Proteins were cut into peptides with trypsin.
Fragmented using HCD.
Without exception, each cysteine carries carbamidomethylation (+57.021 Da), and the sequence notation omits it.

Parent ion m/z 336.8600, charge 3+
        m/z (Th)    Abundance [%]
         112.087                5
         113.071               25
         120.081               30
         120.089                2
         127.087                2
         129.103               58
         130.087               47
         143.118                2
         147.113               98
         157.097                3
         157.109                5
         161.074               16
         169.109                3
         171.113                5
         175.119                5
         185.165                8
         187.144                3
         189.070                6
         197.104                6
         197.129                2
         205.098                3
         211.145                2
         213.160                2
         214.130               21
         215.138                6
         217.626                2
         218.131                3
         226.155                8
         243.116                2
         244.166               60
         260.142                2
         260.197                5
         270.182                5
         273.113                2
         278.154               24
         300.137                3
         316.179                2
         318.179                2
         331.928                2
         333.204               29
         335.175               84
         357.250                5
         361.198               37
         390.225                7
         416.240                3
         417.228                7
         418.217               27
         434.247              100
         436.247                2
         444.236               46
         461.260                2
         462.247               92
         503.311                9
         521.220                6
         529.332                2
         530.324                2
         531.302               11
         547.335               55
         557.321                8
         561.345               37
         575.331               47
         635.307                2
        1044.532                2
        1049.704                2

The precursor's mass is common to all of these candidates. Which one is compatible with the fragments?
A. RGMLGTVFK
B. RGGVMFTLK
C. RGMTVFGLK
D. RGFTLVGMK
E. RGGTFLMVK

Option D: RGFTLVGMK. Matched ions (b and y): 3 for A, 3 for B, 3 for C, 9 for D and 3 for E.

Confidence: very high
Labelled peaks:
112.087,immonium R-NH3
120.081,immonium F
129.103,y1-H2O
130.087,y1-NH3
147.113,y1
157.097,int VG
161.074,int GM-CO
185.165,int LV-CO
187.144,int TL-CO
189.070,int GM
197.104,b2-NH3
197.129,int TL-H2O
205.098,int GF
213.160,int LV
214.130,b2
215.138,int TL
217.626,y4++
260.142,y2-H2O
270.182,int LVG
278.154,y2
316.179,y6-NH3++
333.204,a3
335.175,y3
361.198,b3
434.247,y4
444.236,b4-H2O
462.247,b4
547.335,a5
557.321,b5-H2O
575.331,b5